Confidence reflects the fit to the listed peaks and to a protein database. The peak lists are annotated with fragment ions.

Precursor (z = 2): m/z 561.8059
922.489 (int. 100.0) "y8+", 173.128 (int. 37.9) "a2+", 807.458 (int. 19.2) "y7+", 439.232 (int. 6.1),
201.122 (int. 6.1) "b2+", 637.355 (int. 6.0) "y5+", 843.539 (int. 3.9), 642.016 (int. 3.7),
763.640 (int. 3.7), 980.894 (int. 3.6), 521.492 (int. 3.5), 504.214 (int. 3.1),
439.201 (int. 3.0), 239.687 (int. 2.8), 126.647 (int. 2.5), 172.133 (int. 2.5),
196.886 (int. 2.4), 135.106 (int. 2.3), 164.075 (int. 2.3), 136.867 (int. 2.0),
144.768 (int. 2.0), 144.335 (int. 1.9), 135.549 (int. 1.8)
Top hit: SIDGLFTELK [90%]
Elemental formula: C51H83N11O17
Error: +0.4 ppm
Matched intensity: 76%
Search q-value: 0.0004
Neutral mass: 1121.597 Da
Order taken from the database: S1-I2, G4-L5, F6-K10

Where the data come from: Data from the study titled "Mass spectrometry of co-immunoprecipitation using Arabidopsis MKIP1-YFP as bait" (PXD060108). Organism(s): Arabidopsis thaliana. Soluble leaf proteins immunoprecipitated with anti-YFP µMACS beads; TCA precipitation, microwave trypsin digestion, optional Phoenix cleanup; nanoAcquity C18 90-min gradient, Q Exactive DDA top12 HCD; MaxQuant. Experimental condition: strain: Col-0; extract: anti-YFP co-immunoprecipitate. Digestion protease: trypsin. Mass spectrometer used: Q Exactive. Fragment m/z values are singly charged equivalents where a charge could be assigned, and as recorded otherwise.